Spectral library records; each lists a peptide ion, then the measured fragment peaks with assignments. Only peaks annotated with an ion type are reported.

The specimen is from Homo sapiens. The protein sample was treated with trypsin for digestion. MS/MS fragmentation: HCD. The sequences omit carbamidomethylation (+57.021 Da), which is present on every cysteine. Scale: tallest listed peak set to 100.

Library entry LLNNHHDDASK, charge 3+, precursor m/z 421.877
110.072 25 = imm H
129.103 40 = y1-H2O
130.087 23 = y1-NH3
147.114 27 = y1
199.181 100 = a2
216.135 13 = y2-H2O
227.176 19 = b2
228.136 7 = int. LN
229.094 5 = int. NN
234.146 25 = y2
252.111 5 = int. NH
275.127 5 = int. HH
305.183 37 = y3
336.654 8 = y6^2
366.154 8 = int. NNH
368.123 8 = int. HDD
384.182 8 = y10^3
405.181 30 = y7^2
420.210 22 = y4
439.162 7 = int. HDDA
453.694 7 = y8-NH3^2
462.204 19 = y8^2
479.239 6 = int. LNNH
505.183 5 = int. HHDD
510.221 9 = y9-H2O^2
510.713 50 = y9-NH3^2
519.226 89 = y9^2
535.237 22 = y5
566.765 8 = y10-H2O^2
567.258 19 = y10-NH3^2
575.768 89 = y10^2
654.289 8 = y6-H2O
672.298 52 = y6
809.356 16 = y7
923.400 7 = y8
Est. probability: 0.99

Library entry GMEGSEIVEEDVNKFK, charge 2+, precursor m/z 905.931
102.055 14 = imm E
104.053 7 = imm M
120.081 25 = imm F
129.102 27 = y1-H2O
130.086 13 = y1-NH3
147.113 24 = y1
161.074 30 = a2
187.072 8 = int. EG
189.069 36 = b2
201.123 20 = int. VE-CO
217.082 12 = int. SE
229.118 14 = int. VE
243.146 6 = int. NK
256.093 10 = int. EGS-H2O
259.092 6 = int. EE
261.090 6 = int. ME
274.104 14 = int. EGS
294.181 22 = y2
318.112 13 = b3
375.132 7 = b4
387.188 11 = int. GSEI
403.146 7 = int. EGSE
422.276 9 = y3
444.154 6 = b5-H2O
462.165 7 = b5
536.319 21 = y4
573.198 20 = b6-H2O
591.208 16 = b6
635.387 15 = y5
676.299 9 = a7
686.282 12 = b7-H2O
704.292 13 = b7
747.378 23 = y13^2
750.416 17 = y6
802.895 10 = y14-H2O^2
811.899 21 = y14^2
879.460 27 = y7
896.922 10 = precursor-H2O^2
990.484 8 = y8-H2O
1008.500 71 = y8
1107.568 100 = y9
1220.652 47 = y10
1349.696 16 = y11
1436.728 11 = y12
1493.747 18 = y13
Est. probability: 0.99

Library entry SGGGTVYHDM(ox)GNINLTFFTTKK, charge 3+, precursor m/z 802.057
117.066 12 = a2
120.081 9 = imm F
129.102 20 = y1-H2O
145.060 24 = b2
147.113 10 = y1
200.138 13 = int. NI-CO
202.081 11 = b3
228.134 13 = int. NI
230.149 9 = y4-H2O^2
259.103 11 = b4
275.207 9 = y2
301.128 9 = int. YH
342.140 23 = b5-H2O
360.150 12 = b5
376.254 12 = y3
396.188 10 = int. TFF
441.207 21 = b6-H2O
459.218 12 = b6
477.302 21 = y4
550.311 13 = y9^2
587.734 18 = b12-H2O^2
596.737 31 = b12^2
606.853 16 = y10^2
624.372 31 = y5
653.277 19 = b13^2
710.299 10 = b14^2
710.798 14 = b14^2 M+1
759.337 9 = b8
766.846 21 = b15^2
771.439 55 = y6
780.720 16 = precursor-CH4SO^3
796.053 12 = precursor-H2O^3
872.486 100 = y7
874.363 10 = b9
883.428 9 = y15-NH3^2
891.944 17 = y15^2
964.962 9 = y16-NH3^2
973.479 19 = y16^2
973.975 35 = y16^2 M+1
985.570 55 = y8
1021.408 11 = b10
1023.009 14 = y17^2
1023.519 26 = y17^2 M+1
1082.581 13 = y9-NH3
1099.613 82 = y9
1130.556 15 = y20^2
1131.054 24 = y20^2 M+1
1192.463 34 = b12
1212.694 10 = y10
1305.547 13 = b13
Est. probability: 0.99

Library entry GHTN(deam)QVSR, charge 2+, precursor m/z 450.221
72.081 6 = imm V
84.045 6 = imm Q-NH3
110.072 44 = imm H
112.087 19 = imm R-NH3
157.109 2 = y1-H2O
158.092 7 = y1-NH3
167.093 38 = a2
175.119 33 = y1
195.088 100 = b2
239.114 3 = int. HT
245.126 6 = y2-NH3
262.149 2 = y2
278.124 3 = b3-H2O
296.135 12 = b3
361.220 3 = y3
412.703 2 = y7-H2O^2
441.215 8 = precursor-H2O^2
489.279 28 = y4
604.305 16 = y5
687.338 5 = y6-H2O
705.353 27 = y6
Est. probability: 0.98

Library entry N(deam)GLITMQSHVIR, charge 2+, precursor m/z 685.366
110.072 18 = imm H
173.056 2 = b2
175.119 8 = y1
187.144 3 = int. IT-CO
215.139 4 = int. IT
258.145 22 = a3
286.139 45 = b3
288.202 10 = y2
371.229 5 = a4
387.269 4 = y3
399.218 2 = b4
437.250 2 = int. SHVI
472.276 3 = a5
482.261 2 = b5-H2O
486.258 9 = y8^2
500.275 3 = b5
524.328 5 = y4
542.798 9 = y9^2
611.362 22 = y5
722.390 3 = y6-NH3
739.417 22 = y6
870.461 41 = y7
953.500 3 = y8-H2O
954.476 4 = y8-NH3
971.507 100 = y8
1084.589 20 = y9
Est. probability: 0.99